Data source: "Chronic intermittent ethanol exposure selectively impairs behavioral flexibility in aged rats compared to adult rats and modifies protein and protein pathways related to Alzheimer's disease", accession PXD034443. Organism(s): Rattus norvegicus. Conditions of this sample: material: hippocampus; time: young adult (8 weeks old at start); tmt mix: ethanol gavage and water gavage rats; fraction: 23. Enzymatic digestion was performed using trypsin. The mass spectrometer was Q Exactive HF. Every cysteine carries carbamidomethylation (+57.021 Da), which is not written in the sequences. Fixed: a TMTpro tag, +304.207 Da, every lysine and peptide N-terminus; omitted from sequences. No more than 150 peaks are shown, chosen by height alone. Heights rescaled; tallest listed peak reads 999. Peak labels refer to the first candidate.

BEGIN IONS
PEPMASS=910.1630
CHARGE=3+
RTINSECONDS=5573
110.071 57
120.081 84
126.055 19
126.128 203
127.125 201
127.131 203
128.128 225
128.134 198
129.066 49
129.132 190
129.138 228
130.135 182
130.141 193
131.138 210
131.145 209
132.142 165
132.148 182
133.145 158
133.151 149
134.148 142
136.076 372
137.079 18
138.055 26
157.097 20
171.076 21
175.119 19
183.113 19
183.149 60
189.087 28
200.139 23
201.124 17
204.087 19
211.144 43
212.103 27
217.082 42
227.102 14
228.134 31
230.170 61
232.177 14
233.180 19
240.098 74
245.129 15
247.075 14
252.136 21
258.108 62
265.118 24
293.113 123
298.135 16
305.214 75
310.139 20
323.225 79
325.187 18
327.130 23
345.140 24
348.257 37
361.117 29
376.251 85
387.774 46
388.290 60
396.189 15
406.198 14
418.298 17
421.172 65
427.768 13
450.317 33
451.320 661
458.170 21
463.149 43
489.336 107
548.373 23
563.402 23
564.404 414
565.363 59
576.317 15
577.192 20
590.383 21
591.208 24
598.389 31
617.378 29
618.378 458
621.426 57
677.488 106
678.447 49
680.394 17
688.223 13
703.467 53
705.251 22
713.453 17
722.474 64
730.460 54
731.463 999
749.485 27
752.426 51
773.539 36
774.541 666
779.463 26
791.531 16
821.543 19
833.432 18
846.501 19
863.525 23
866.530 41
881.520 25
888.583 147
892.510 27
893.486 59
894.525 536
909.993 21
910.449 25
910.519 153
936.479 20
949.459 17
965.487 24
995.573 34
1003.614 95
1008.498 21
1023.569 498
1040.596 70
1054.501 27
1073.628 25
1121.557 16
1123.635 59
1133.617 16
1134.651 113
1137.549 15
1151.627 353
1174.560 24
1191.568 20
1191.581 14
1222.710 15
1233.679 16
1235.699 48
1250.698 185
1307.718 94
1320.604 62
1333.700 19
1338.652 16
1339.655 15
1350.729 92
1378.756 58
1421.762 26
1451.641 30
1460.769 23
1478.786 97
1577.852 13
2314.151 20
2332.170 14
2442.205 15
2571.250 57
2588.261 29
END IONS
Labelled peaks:
451.320 → y(1) +K
564.404 → y(2) +L
677.488 → y(3) +L
774.541 → y(4) +P
387.774 → y(4)^2
888.583 → y(5) +N
1003.614 → y(6) +D
1134.651 → y(7) +M
1235.699 → y(8) +T
1350.729 → y(9) +N(deam)
1421.762 → y(10) +A
1478.786 → y(11) +G
1577.852 → y(12) +V
376.251 → b(1) +A
489.336 → b(2) +I
618.378 → b(3) +E
731.463 → b(4) +I
894.525 → b(5) +Y
1023.569 → b(6) +E
1151.627 → b(7) +Q
1250.698 → b(8) +V
1307.718 → b(9) +G
1378.756 → b(10) +A
1333.700 → y(9)-17
1460.769 → y(11)-18
713.453 → b(4)-18
1133.617 → b(7)-18
1233.679 → b(8)-17
348.257 → a(1)
590.383 → a(3)
703.467 → a(4)
866.530 → a(5)
995.573 → a(6)
1123.635 → a(7)
129.066 → int(GA)
157.097 → int(VG)
183.149 → int(PL-28)
189.087 → int(N(deam)T-28)
200.139 → int(QV-28)
211.144 → int(PL)
212.103 → int(NP)
217.082 → int(N(deam)T)
228.134 → int(QV)
240.098 → int(EQ-18)
247.075 → int(MD)
258.108 → int(EQ)
265.118 → int(YE-28)
293.113 → int(YE)
325.187 → int(NPL)
327.130 → int(DNP)
345.140 → int(GAN(deam)T)
361.117 → int(MDN)
406.198 → int(EIY)
421.172 → int(YEQ)
458.170 → int(MDNP)
463.149 → int(N(deam)TMD)
136.076 → imm Y
305.214 → cleaved tag
126.128 → reporter ion
127.125 → reporter ion
127.131 → reporter ion
128.128 → reporter ion
128.134 → reporter ion
129.132 → reporter ion
129.138 → reporter ion
130.135 → reporter ion
130.141 → reporter ion
131.138 → reporter ion
131.145 → reporter ion
132.142 → reporter ion
132.148 → reporter ion
133.145 → reporter ion
133.151 → reporter ion
134.148 → reporter ion
137.079 → imm Y 13C
Possible sequences:
  AIEIYEQVGAN(deam)TMDNPLLK (firm)
PTMs: deamidation on N11
Calculated mass: 2727.4650 Da
Error: +0.8 ppm
Share of listed intensity explained: 82%
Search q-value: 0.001
Protein match: Beta-soluble NSF attachment protein (Napb, P85969)
Protein positions: 180-198
Organism: Rattus norvegicus
Precursor neutral mass: 2727.467 Da
Residues whose order the peaks leave open: none